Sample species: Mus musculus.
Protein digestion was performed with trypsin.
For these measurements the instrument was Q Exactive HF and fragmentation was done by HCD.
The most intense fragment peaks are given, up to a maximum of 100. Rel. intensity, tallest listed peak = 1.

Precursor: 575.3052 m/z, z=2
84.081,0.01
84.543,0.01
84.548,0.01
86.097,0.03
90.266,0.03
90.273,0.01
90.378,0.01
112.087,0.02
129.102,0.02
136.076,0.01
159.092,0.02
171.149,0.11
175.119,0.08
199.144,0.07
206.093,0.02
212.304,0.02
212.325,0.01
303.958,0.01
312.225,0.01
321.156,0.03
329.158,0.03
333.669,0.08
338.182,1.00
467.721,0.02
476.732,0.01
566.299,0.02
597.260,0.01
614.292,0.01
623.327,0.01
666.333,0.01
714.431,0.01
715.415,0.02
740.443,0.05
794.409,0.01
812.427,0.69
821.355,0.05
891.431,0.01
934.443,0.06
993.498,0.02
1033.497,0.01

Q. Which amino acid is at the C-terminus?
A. Arginine, symbol R.

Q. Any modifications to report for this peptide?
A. None to report.

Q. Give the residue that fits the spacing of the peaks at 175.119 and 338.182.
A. The spacing comes out at 163.063. That corresponds to tyrosine (Y), residue mass 163.063.

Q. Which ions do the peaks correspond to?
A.
175.119: y1+
338.182: y2+
666.333: y5+
333.669: y5++
199.144: b2+
312.225: b3+
812.427: b8+
321.156: y2-NH3+
821.355: y7-NH3+
934.443: y8-NH3+
467.721: y8-NH3++
794.409: b8-H2O+
171.149: a2+
566.299: precursor-H2O++
329.158: int(GDR)
86.097: immonium L/I
112.087: immonium R-NH3
136.076: immonium Y

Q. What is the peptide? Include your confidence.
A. VVLGDRGDYR
Posterior probability: 98%

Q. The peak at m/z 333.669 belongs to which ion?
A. The ion y5++ gives the peak at m/z 333.669; it corresponds to the last 5 residues (RGDYR), charge 2+.

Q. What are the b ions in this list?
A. b2, b3 and b8.

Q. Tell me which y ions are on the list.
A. y1, y2 and y5.

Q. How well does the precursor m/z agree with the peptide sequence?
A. A theoretical m/z of 575.3042 puts the error at +1.8 ppm.